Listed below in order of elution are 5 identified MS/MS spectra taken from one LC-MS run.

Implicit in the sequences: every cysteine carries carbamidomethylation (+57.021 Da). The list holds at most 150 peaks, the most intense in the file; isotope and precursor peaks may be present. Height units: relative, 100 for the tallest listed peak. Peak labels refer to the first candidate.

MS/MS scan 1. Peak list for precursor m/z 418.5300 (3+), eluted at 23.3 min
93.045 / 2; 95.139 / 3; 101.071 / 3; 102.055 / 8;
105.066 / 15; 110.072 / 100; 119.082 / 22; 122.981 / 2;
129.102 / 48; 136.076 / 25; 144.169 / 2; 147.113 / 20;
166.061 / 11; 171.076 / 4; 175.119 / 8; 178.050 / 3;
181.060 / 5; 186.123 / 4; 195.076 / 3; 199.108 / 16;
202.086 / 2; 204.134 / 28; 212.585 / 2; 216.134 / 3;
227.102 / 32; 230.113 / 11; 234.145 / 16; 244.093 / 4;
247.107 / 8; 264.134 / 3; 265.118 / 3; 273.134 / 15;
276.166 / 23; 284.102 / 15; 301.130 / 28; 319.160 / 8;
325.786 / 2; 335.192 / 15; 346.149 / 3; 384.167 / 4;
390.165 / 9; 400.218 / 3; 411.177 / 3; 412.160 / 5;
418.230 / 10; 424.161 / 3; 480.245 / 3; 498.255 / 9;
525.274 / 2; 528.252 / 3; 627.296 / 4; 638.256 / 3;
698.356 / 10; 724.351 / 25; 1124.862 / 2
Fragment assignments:
- y1, 147.113
- y2, 234.145
- y3, 335.192
- y4, 498.255
- y6, 724.351
- b2, 230.113
- y1-H2O, 129.102
- y2-H2O, 216.134
- y4-H2O, 480.245
- precursor++, 627.296
- internal PEY, 390.165
- immonium Q, 101.071
- immonium E, 102.055
- immonium H, 110.072
- immonium Y, 136.076
Suggested sequence: TQYHPEYTSK (0.99)
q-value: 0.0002 | Measured neutral mass: 1252.568 Da

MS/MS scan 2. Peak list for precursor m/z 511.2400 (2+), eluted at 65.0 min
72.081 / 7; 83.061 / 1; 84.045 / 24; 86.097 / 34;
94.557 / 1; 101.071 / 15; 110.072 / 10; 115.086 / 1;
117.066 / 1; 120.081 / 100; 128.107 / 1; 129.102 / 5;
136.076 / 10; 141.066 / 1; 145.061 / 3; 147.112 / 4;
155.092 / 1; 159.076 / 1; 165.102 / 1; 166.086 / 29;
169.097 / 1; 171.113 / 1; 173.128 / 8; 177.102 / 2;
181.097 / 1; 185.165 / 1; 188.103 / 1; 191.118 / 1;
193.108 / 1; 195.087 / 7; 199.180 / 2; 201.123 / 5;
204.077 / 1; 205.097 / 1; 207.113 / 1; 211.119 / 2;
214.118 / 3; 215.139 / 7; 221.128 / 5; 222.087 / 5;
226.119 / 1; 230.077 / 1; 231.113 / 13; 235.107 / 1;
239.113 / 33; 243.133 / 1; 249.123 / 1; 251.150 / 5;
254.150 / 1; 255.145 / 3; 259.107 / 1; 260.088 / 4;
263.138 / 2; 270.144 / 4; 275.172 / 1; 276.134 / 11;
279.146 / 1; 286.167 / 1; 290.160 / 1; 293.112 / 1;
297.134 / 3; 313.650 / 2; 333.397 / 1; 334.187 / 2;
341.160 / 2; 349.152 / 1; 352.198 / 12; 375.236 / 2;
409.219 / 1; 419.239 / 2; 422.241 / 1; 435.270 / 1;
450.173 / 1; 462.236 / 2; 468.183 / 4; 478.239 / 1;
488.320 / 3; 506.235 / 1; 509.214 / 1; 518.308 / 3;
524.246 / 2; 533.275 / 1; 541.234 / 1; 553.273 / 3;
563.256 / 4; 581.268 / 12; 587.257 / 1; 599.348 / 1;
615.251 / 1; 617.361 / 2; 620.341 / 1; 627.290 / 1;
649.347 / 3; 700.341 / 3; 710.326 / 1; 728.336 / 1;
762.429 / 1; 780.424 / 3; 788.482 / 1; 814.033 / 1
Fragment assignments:
- y1, 166.086
- b2, 239.113
- b3, 352.198
- b4, 409.219
- b5, 524.246
- b6, 581.268
- b7, 728.336
- y2-H2O, 276.134
- b3-H2O, 334.187
- b5-H2O, 506.235
- b6-H2O, 563.256
- b7-H2O, 710.326
- a2, 211.119
- a6, 553.273
- a7, 700.341
- internal IG, 171.113
- internal GF-CO, 177.102
- internal GF, 205.097
- internal GDG, 230.077
- internal HI, 251.150
- immonium Q-NH3, 84.045
- immonium L/I, 86.097
- immonium Q, 101.071
- immonium H, 110.072
- immonium F, 120.081
Suggested sequence: THIGDGFQF (0.98)
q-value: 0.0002 | From protein: Spermidine synthase SPE3 (SPE3, Q12074) | Measured neutral mass: 1020.465 Da

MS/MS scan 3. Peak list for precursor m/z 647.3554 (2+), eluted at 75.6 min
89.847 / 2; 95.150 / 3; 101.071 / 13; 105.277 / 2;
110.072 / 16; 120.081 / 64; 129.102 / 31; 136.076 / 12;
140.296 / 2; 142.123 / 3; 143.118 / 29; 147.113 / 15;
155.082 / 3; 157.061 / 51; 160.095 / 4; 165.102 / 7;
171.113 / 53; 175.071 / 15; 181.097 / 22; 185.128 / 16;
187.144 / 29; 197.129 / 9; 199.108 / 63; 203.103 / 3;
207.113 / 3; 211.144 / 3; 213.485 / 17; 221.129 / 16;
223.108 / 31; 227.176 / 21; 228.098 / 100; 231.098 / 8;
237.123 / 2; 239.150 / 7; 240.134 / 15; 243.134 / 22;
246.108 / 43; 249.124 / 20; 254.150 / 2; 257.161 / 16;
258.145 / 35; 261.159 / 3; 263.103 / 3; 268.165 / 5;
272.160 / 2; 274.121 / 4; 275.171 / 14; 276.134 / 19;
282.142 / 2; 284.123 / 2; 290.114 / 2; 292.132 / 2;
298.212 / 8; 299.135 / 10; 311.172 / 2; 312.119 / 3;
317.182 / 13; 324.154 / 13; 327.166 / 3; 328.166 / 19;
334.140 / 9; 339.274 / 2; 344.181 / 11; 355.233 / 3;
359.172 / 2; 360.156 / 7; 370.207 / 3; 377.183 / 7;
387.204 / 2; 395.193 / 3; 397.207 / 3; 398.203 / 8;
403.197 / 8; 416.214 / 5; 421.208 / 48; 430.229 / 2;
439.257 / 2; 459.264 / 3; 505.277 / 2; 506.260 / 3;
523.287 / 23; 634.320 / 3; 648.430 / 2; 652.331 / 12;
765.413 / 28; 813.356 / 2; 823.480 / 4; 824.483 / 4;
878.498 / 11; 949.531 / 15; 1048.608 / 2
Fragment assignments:
- y1, 147.113
- y2, 275.171
- y4, 523.287
- y5, 652.331
- y6, 765.413
- y7, 878.498
- y8, 949.531
- y9, 1048.608
- b2, 175.071
- b3, 246.108
- b5, 416.214
- y1-H2O, 129.102
- y2-H2O, 257.161
- y2-NH3, 258.145
- y4-H2O, 505.277
- y4-NH3, 506.260
- y5-H2O, 634.320
- b2-H2O, 157.061
- b3-H2O, 228.098
- b4-H2O, 327.166
- b5-H2O, 398.203
- internal AIL, 298.212
- internal LET, 344.181
- internal AVAI, 355.233
- internal TFQ-H2O, 359.172
- internal TFQ, 377.183
- immonium Q, 101.071
- immonium F, 120.081
Suggested sequence: SSAVAILETFQK (0.99)
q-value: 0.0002 | From protein: Superoxide dismutase 1 copper chaperone (CCS1, P40202) | Measured neutral mass: 1292.696 Da

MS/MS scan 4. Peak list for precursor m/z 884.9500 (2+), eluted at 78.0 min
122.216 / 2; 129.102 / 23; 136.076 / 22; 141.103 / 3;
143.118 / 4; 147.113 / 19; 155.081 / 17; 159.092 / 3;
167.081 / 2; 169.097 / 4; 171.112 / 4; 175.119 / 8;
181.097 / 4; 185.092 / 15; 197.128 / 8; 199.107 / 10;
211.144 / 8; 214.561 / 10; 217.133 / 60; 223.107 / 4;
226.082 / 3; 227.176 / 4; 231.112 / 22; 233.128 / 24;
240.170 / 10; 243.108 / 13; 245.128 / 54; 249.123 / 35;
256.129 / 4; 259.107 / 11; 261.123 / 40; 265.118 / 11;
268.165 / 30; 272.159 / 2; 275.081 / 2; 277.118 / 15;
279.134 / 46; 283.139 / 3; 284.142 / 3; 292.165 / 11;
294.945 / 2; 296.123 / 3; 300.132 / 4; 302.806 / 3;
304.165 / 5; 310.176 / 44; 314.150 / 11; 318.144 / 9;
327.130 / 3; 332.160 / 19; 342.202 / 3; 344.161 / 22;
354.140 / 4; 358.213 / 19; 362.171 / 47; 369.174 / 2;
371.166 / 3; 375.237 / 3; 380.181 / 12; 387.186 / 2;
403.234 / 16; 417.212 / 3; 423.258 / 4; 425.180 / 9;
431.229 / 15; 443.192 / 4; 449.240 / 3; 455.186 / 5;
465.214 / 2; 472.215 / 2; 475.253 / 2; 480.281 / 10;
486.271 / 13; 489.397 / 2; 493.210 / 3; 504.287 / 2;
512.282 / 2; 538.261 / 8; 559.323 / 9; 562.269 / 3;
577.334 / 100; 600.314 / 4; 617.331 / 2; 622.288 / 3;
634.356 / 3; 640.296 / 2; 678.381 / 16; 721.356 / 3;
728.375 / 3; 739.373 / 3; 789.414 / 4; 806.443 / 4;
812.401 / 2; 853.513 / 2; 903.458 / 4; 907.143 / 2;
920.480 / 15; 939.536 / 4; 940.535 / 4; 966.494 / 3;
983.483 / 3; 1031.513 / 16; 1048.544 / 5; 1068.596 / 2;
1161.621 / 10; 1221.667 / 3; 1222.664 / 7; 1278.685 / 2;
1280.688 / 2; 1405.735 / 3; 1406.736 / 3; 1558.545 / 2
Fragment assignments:
- y1, 147.113
- y2, 310.176
- y3, 423.258
- y4, 480.281
- y5, 577.334
- y6, 678.381
- y7, 806.443
- y8, 920.480
- y9, 1048.544
- y10, 1161.621
- y12, 1405.735
- b2, 277.118
- b6, 721.356
- y1-H2O, 129.102
- y2-H2O, 292.165
- y7-NH3, 789.414
- y8-NH3, 903.458
- y9-NH3, 1031.513
- b2-H2O, 259.107
- b4-H2O, 443.192
- a2, 249.123
- internal TPG, 256.129
- internal PGI, 268.165
- internal FSP-H2O, 314.150
- internal FSP, 332.160
- internal PFL, 358.213
- internal QNQ, 371.166
- internal PGIY, 431.229
- internal QNQT, 472.215
- internal PFLQ, 486.271
- internal PFLQN, 600.314
- internal PFLQNQ, 728.375
- immonium Y, 136.076
- y12 iso1, 1406.736
Suggested sequence: EFSPFLQNQTPGIYK (0.99)
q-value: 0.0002 | From protein: NADPH-dependent alpha-keto amide reductase (YDL124W, Q07551) | Measured neutral mass: 1767.885 Da

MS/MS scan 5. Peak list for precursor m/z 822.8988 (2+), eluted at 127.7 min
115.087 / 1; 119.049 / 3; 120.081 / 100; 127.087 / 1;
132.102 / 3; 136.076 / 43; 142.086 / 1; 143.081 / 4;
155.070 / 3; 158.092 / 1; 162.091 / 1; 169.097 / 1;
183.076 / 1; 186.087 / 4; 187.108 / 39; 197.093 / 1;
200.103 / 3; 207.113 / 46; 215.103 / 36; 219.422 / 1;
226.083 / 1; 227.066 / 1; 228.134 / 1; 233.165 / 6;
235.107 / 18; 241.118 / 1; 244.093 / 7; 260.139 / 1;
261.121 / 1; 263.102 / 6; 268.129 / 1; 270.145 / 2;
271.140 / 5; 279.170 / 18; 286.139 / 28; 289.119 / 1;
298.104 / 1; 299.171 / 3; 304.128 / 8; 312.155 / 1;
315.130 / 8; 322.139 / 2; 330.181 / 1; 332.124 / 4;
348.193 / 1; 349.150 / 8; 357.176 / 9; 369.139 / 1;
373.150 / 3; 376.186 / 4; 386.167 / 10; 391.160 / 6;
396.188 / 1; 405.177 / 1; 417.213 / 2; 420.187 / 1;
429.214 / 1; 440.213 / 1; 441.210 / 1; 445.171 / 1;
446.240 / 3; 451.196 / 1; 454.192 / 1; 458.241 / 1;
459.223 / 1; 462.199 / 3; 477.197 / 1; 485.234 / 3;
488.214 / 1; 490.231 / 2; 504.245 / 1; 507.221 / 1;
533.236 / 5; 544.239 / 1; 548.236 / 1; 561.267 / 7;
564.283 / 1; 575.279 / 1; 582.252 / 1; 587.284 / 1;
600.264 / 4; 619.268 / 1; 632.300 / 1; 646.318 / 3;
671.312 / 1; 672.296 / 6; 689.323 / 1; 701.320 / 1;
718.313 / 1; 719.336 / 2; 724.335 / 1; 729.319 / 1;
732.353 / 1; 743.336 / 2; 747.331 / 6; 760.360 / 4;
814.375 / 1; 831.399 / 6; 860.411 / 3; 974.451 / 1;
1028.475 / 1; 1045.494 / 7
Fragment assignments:
- y1, 132.102
- y2, 279.170
- b2, 215.103
- b3, 286.139
- b4, 357.176
- b5, 485.234
- b6, 600.264
- b7, 747.331
- b8, 860.411
- b9, 974.451
- b10, 1045.494
- y3-H2O, 348.193
- b2-H2O, 197.093
- b3-H2O, 268.129
- b6-H2O, 582.252
- b7-H2O, 729.319
- b10-NH3, 1028.475
- a2, 187.108
- a7, 719.336
- internal AA-CO, 115.087
- internal AA, 143.081
- internal NA-CO, 158.092
- internal NA, 186.087
- internal AQ, 200.103
- internal AY-CO, 207.113
- internal IN, 228.134
- internal AY, 235.107
- internal QD, 244.093
- internal DF, 263.102
- internal AAQ, 271.140
- internal INA, 299.171
- internal YAS-H2O, 304.128
- internal AQD, 315.130
- internal YAS, 322.139
- internal NAY, 349.150
- internal DFI, 376.186
- internal AAQD, 386.167
- internal QDF, 391.160
- internal NAYA, 420.187
- internal FINA, 446.240
- internal AQDF, 462.199
- internal DFIN, 490.231
- internal QDFI, 504.245
- immonium F, 120.081
- immonium Y, 136.076
Suggested sequence: DVAAQDFINAYASFL (0.99)
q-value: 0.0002 | Measured neutral mass: 1643.783 Da

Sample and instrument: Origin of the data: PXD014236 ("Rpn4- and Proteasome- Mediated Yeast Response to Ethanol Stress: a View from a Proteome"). The sample was taken from Saccharomyces cerevisiae. Baker's yeast strains (wild type, RPN4 deletion, and reduced-proteasome PRE1 promoter mutant) were exposed briefly to ethanol. The proteomes were compared to see how the ubiquitin-proteasome system and Rpn4 shape the ethanol stress response. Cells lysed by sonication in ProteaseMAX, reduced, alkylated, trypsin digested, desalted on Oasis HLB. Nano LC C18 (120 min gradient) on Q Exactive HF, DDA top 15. Conditions of this sample: medium: YPD. Protease for the digest: trypsin. Instrument: Q Exactive HF.